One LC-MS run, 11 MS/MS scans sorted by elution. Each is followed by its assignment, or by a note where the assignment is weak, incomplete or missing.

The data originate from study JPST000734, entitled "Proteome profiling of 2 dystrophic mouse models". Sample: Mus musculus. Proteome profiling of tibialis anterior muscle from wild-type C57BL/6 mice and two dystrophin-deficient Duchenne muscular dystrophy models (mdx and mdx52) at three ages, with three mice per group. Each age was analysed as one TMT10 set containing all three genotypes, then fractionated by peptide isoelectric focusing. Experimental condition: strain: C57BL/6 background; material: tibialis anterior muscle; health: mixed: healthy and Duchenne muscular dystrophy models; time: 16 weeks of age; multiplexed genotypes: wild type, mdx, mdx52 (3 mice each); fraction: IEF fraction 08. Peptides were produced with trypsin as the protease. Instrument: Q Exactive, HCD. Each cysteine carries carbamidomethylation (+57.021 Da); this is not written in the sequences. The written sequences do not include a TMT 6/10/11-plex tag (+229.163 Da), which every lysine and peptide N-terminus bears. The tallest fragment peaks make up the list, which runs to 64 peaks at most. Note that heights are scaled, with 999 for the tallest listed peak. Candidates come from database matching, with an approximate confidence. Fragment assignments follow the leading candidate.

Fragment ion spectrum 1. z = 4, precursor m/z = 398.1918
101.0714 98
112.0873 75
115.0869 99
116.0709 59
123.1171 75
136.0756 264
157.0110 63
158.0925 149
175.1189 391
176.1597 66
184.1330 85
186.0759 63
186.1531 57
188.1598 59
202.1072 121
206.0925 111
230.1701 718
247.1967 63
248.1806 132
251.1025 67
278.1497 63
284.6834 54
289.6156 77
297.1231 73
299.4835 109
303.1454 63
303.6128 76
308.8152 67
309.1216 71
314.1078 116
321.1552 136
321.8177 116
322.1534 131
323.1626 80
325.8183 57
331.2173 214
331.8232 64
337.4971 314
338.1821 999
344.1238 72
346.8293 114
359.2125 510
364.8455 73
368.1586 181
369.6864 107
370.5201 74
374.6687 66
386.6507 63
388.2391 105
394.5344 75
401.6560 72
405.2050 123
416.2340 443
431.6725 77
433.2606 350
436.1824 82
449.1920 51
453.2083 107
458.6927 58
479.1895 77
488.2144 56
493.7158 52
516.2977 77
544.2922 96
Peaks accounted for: 175.1189 is y1 +R; 338.1821 is y2 +Y; 431.6725 is y7++; 488.2144 is y8++ +L; 359.2125 is b1 +E; 416.2340 is b2 +G; 544.2922 is b3 +Q; 158.0925 is y1-NH3; 321.1552 is y2-NH3; 344.1238 is y5-NH3++; 331.2173 is a1; 388.2391 is a2; 516.2977 is a3; 101.0714 is immonium Q; 112.0873 is immonium R-NH3; 136.0756 is immonium Y; 230.1701 is whole tag
Putative peptide: EGQALASNVDYR plus a calcium ion in place of two protons (+37.947 Da), site not determined
Confidence: 90%

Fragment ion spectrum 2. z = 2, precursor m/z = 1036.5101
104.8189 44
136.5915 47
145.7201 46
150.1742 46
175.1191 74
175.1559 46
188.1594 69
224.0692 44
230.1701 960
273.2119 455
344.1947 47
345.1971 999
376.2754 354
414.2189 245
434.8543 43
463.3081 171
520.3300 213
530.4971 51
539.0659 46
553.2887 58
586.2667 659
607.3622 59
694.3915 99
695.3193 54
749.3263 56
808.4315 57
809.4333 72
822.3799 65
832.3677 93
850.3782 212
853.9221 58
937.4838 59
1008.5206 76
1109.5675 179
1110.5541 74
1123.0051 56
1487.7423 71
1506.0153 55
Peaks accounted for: 376.2754 is y1 +K; 463.3081 is y2 +S; 520.3300 is y3 +G; 607.3622 is y4 +S; 694.3915 is y5 +S; 808.4315 is y6 +N; 937.4838 is y7 +E; 1008.5206 is y8 +A; 1109.5675 is y9 +T; 345.1971 is b1 +D; 586.2667 is b4 +SGD[Dehydrated]; 749.3263 is b5 +Y; 850.3782 is b6 +T; 414.2189 is b2-H2O; 832.3677 is b6-H2O; 822.3799 is a6; 230.1701 is whole tag
Putative peptide: DSGD[Dehydrated]YTITAENSSGSK
Confidence: 45%
Lower-ranked matches: DS[Dehydrated]GDYTITAENSSGSK, probability 40%

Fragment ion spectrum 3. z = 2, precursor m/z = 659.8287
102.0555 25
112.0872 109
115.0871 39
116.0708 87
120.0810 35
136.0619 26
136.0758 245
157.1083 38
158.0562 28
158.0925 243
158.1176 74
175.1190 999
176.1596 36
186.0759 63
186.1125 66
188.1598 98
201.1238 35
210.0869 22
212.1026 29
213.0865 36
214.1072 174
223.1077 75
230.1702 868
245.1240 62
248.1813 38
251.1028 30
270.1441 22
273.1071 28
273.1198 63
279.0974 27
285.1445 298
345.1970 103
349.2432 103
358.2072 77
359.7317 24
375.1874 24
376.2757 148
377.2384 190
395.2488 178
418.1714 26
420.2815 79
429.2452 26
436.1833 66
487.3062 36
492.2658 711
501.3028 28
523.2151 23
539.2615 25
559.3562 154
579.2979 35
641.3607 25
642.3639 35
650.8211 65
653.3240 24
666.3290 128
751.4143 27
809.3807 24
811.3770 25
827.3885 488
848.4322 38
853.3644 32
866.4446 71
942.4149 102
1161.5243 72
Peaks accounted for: 175.1190 is y1 +R; 653.3240 is y5; 827.3885 is y7 +SS; 942.4149 is y8 +N[Deamidated]; 377.2384 is b1 +F; 492.2658 is b2 +N[Deamidated]; 579.2979 is b3 +S; 666.3290 is b4 +S; 866.4446 is b6 +IS; 157.1083 is y1-H2O; 158.0925 is y1-NH3; 273.1198 is y2-NH3; 436.1833 is y3-NH3; 523.2151 is y4-NH3; 809.3807 is y7-H2O; 848.4322 is b6-H2O; 349.2432 is a1; 650.8211 is prec-H2O++; 201.1238 is internal-SI; 223.1077 is internal-SY-CO; 251.1028 is internal-SY; 279.0974 is internal-YD; 375.1874 is internal-SSIS; 112.0872 is immonium R-NH3; 120.0810 is immonium F; 136.0758 is immonium Y; 230.1702 is whole tag
Putative peptide: FN[Deamidated]SSISYDR
Confidence: 99%
Mods: deamidation on N2
Bond coverage: 6 of 8

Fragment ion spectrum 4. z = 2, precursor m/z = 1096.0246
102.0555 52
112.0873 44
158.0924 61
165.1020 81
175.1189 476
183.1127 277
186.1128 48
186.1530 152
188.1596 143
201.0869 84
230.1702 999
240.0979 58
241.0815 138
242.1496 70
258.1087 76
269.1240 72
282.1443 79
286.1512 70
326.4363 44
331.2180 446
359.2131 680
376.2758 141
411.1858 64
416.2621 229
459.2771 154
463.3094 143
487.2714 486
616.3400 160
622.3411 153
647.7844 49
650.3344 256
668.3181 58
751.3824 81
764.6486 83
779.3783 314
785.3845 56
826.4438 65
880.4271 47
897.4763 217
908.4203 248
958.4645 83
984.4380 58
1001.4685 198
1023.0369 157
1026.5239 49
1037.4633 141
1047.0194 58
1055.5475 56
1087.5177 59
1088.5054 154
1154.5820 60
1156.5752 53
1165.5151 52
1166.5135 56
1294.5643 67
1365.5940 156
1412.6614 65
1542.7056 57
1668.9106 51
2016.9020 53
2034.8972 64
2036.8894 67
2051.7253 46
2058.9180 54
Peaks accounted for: none made
Putative peptide: not identified

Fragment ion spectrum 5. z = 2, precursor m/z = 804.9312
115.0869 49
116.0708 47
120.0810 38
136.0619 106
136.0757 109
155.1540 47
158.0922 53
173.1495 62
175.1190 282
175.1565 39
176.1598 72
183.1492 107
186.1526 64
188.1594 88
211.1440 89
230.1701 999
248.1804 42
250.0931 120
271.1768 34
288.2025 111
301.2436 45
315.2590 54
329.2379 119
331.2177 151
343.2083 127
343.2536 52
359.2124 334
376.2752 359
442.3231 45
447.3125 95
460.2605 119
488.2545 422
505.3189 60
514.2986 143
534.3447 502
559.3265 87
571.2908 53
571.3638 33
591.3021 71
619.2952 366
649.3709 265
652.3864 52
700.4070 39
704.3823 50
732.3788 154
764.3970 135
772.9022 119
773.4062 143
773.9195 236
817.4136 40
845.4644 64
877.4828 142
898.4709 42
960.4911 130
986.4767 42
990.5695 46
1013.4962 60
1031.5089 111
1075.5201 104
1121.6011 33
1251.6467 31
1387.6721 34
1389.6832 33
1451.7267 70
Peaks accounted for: none made
Putative peptide: not identified

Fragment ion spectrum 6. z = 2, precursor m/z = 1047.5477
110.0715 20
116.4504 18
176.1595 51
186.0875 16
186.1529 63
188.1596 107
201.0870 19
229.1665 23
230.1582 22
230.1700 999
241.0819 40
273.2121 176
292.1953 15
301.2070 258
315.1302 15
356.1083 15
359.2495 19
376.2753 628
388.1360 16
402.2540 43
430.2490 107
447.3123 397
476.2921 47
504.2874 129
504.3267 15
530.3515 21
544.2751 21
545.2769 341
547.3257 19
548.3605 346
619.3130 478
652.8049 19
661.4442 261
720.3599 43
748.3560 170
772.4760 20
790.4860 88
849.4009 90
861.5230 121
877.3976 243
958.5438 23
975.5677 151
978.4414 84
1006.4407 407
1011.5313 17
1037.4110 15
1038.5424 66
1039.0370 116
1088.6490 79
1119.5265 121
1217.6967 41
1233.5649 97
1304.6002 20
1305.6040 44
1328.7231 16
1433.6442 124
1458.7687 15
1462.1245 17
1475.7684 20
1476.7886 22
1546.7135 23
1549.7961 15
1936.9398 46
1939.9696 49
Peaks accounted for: 376.2753 is y1 +K; 447.3123 is y2 +A; 548.3605 is y3 +T; 661.4442 is y4 +L; 790.4860 is y5 +E; 861.5230 is y6 +A; 975.5677 is y7 +N; 1546.7135 is b11; 359.2495 is y1-NH3; 530.3515 is y3-H2O; 772.4760 is y5-H2O; 958.5438 is y7-NH3; 315.1302 is internal-NAE; 388.1360 is internal-DEE[Methyl]; 230.1700 is whole tag
Putative peptide: LEDEE[Methyl]EMNAELTAK
Confidence: 20%
Lower-ranked matches: LEDEEE[Methyl]MNAELTAK, probability 20%; LE[Methyl]DEEEMNAELTAK, probability 20%; LEDE[Methyl]EEMNAELTAK, probability 20%

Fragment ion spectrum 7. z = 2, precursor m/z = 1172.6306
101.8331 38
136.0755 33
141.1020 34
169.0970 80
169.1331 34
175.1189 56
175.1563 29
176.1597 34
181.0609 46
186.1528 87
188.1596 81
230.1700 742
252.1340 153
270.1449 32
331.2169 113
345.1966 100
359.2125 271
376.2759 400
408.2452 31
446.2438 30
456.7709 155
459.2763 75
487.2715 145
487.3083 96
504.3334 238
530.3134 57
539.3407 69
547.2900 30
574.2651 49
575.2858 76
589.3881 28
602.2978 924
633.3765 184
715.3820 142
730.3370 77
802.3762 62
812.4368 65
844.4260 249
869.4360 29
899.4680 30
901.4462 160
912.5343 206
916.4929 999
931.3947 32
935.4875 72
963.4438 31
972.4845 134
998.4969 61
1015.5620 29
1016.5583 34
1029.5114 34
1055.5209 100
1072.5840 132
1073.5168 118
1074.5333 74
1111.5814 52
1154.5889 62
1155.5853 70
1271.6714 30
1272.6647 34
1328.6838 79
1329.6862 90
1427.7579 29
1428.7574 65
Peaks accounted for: 376.2759 is y1 +K; 504.3334 is y2 +Q; 633.3765 is y3 +E; 916.4929 is y6 +PGE; 1015.5620 is y7 +V; 1072.5840 is y8 +G; 359.2125 is b1 +E; 487.2715 is b2 +Q; 602.2978 is b3 +D; 715.3820 is b4 +L; 844.4260 is b5 +E; 901.4462 is b6 +G; 972.4845 is b7 +A; 1271.6714 is b10 +TVV; 1328.6838 is b11 +G; 1427.7579 is b12 +V; 487.3083 is y2-NH3; 899.4680 is y6-NH3; 1055.5209 is b8-H2O; 1154.5889 is b9-H2O; 331.2169 is a1; 459.2763 is a2; 230.1700 is whole tag; 1016.5583 is y7 isotope; 1155.5853 is b9-H2O isotope; 1272.6647 is b10 isotope; 1329.6862 is b11 isotope; 1428.7574 is b12 isotope
Putative peptide: EQDLEGATVVGVPGEEQK isolated at M+1
Confidence: 99%
Mods: only the fixed ones
Bond coverage: 13 of 17

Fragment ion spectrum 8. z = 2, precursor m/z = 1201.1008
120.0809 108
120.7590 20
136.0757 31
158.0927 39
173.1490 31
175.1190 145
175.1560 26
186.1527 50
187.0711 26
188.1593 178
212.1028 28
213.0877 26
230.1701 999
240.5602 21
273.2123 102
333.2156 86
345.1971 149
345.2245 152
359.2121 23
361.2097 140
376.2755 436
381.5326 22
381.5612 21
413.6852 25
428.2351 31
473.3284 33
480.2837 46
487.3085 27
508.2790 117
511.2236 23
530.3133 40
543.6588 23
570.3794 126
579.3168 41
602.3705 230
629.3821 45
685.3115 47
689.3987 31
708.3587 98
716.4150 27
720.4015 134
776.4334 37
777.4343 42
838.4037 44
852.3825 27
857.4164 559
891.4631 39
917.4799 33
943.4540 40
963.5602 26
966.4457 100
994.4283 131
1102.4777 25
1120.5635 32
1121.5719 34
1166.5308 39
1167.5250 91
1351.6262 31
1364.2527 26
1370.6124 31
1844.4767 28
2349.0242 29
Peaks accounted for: 376.2755 is y1 +K; 602.3705 is y3 +PE; 689.3987 is y4 +S; 776.4334 is y5 +S; 891.4631 is y6 +D; 1120.5635 is y8 +TQ; 361.2097 is b1 +M; 508.2790 is b2 +F; 579.3168 is b3 +A; 708.3587 is b4 +E; 966.4457 is b6 +EE; 1166.5308 is b8 +AE; 487.3085 is y2-H2O; 333.2156 is a1; 480.2837 is a2; 120.0809 is immonium F; 230.1701 is whole tag; 777.4343 is y5 isotope; 1121.5719 is y8 isotope; 1167.5250 is b8 isotope
Putative peptide: MFAEEEAELTQDSSPEK isolated at M+2
Confidence: 90%
Mods: only the fixed ones
Bond coverage: 12 of 16

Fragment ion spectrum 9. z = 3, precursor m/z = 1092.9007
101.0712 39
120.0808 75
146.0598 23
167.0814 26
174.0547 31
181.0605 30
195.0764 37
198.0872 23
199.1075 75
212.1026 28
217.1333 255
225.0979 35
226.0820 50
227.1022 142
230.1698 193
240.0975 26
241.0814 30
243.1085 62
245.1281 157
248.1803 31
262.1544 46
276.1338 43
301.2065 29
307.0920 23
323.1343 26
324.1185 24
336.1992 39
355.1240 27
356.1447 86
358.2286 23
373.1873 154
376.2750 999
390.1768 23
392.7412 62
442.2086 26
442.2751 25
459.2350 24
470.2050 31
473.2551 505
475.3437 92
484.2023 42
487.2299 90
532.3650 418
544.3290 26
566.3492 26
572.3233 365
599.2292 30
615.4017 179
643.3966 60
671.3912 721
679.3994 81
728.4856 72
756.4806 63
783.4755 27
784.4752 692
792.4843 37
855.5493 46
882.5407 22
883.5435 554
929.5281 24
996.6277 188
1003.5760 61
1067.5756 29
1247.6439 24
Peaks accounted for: 376.2750 is y1 +K; 475.3437 is y2 +V; 532.3650 is y3 +G; 679.3994 is y4 +M[Oxidation]; 792.4843 is y5 +L; 1067.5756 is y7 +GW[Dioxidation]; 301.2065 is b1 +A; 358.2286 is b2 +G; 473.2551 is b3 +D; 572.3233 is b4 +V; 671.3912 is b5 +V; 784.4752 is b6 +L; 883.5435 is b7 +V; 996.6277 is b8 +I; 615.4017 is y4-CH4SO; 728.4856 is y5-CH4SO; 1003.5760 is y7-CH4SO; 1247.6439 is y9-CH4SO; 544.3290 is a4; 643.3966 is a5; 756.4806 is a6; 855.5493 is a7; 199.1075 is internal-PE-CO; 212.1026 is internal-NP; 217.1333 is internal-PF-CO; 227.1022 is internal-PE; 243.1085 is internal-QN; 245.1281 is internal-PF; 276.1338 is internal-FQ; 356.1447 is internal-PEE; 373.1873 is internal-PFQ; 390.1768 is internal-FQN; 484.2023 is internal-PEEQ; 487.2299 is internal-PFQN; 599.2292 is internal-PEEQD; 101.0712 is immonium Q; 120.0808 is immonium F; 230.1698 is whole tag
Putative peptide: AGDVVLVIPFQNPEEQDEGW[Dioxidation]LM[Oxidation]GVK
Confidence: 85%
Mods: dioxidation on W20 and oxidation on M22
Bond coverage: 14 of 24

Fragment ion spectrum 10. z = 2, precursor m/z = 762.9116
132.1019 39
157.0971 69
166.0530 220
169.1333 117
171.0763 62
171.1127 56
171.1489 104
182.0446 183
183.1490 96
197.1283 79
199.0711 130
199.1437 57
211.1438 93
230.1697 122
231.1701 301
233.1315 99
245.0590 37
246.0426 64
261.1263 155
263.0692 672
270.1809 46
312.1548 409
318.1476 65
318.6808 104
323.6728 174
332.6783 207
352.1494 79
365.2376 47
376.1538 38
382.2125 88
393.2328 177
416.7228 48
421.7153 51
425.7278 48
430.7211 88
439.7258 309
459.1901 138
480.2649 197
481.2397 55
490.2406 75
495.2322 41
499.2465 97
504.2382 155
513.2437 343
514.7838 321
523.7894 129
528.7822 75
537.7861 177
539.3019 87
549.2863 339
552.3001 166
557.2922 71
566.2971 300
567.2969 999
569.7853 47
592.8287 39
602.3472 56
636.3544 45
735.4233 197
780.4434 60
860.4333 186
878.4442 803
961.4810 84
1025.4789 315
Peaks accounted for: 132.1019 is y1 +L; 231.1701 is y2 +V; 393.2328 is b1 +Y; 480.2649 is b2 +S; 567.2969 is b3 +S; 878.4442 is b6 +PVD; 1025.4789 is b7 +M[Oxidation]; 549.2863 is b3-H2O; 860.4333 is b6-H2O; 961.4810 is b7-CH4SO; 365.2376 is a1; 539.3019 is a3; 270.1809 is internal-LGV; 312.1548 is internal-PVD; 318.1476 is internal-M[Oxidation]LG; 376.1538 is internal-DM[Oxidation]L; 459.1901 is internal-PVDM[Oxidation]; 230.1697 is whole tag
Putative peptide: YSSPVDM[Oxidation]LGVVL
Confidence: 99%
Mods: oxidation on M7
Bond coverage: 7 of 11

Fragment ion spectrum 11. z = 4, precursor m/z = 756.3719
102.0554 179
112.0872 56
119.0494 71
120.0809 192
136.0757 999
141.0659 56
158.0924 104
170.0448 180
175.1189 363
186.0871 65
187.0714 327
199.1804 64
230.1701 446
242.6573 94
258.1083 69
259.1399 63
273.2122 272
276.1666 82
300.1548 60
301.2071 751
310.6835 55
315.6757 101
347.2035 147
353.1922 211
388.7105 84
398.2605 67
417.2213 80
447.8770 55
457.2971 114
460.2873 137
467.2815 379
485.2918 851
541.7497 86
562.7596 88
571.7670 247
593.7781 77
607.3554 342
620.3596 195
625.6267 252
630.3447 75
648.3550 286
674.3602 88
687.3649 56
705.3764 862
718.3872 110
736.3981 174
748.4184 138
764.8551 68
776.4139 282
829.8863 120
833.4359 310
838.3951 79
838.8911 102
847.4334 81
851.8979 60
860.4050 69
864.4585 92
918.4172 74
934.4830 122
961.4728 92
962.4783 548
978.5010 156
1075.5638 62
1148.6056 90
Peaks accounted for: 175.1189 is y1 +R; 276.1666 is y2 +T; 347.2035 is y3 +A; 460.2873 is y4 +L; 607.3554 is y5 +F; 736.3981 is y6 +E; 864.4585 is y7 +Q; 978.5010 is y8 +N; 1148.6056 is y10 +AV; 860.4050 is y15++; 301.2071 is b1 +A; 398.2605 is b2 +P; 485.2918 is b3 +S; 648.3550 is b4 +Y; 705.3764 is b5 +G; 776.4139 is b6 +A; 833.4359 is b7 +G; 962.4783 is b8 +E; 1075.5638 is b9 +L; 158.0924 is y1-NH3; 259.1399 is y2-NH3; 718.3872 is y6-H2O; 847.4334 is y7-NH3; 961.4728 is y8-NH3; 851.8979 is y15-NH3++; 467.2815 is b3-H2O; 630.3447 is b4-H2O; 687.3649 is b5-H2O; 273.2122 is a1; 457.2971 is a3; 620.3596 is a4; 748.4184 is a6; 934.4830 is a8; 186.0871 is internal-GAG; 187.0714 is internal-GE; 258.1083 is internal-QE; 300.1548 is internal-GEL; 102.0554 is immonium E; 112.0872 is immonium R-NH3; 120.0809 is immonium F; 136.0757 is immonium Y; 230.1701 is whole tag
Putative peptide: APSYGAGELLDFSLADAVNQEFLATR with a calcium ion in place of two protons (+37.947 Da) (unlocalised)
Confidence: 90%